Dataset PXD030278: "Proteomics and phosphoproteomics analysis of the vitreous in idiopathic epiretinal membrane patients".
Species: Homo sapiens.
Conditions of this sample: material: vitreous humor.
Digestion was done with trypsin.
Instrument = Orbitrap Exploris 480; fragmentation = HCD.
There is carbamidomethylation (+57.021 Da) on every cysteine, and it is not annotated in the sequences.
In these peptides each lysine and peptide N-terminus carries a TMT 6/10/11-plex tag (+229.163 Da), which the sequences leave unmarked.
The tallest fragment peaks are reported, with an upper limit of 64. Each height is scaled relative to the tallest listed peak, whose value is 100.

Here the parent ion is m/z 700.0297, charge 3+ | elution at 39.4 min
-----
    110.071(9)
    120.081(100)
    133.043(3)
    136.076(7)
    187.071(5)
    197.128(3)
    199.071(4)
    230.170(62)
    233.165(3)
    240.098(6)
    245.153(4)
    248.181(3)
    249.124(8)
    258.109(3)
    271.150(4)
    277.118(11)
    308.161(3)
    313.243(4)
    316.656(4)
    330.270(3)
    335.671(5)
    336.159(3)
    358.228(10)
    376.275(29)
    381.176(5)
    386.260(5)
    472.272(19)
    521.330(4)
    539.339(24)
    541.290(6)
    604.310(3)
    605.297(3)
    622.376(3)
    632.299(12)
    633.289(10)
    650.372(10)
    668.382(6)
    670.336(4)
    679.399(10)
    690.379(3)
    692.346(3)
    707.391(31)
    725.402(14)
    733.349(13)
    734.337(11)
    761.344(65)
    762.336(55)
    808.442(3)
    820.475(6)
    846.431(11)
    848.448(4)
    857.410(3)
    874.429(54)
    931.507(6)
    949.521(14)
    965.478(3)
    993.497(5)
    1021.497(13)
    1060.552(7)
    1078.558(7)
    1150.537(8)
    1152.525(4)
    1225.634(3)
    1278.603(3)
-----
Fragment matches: no ion series assigned
Best candidate: unknown
Neutral mass: 2097.067 Da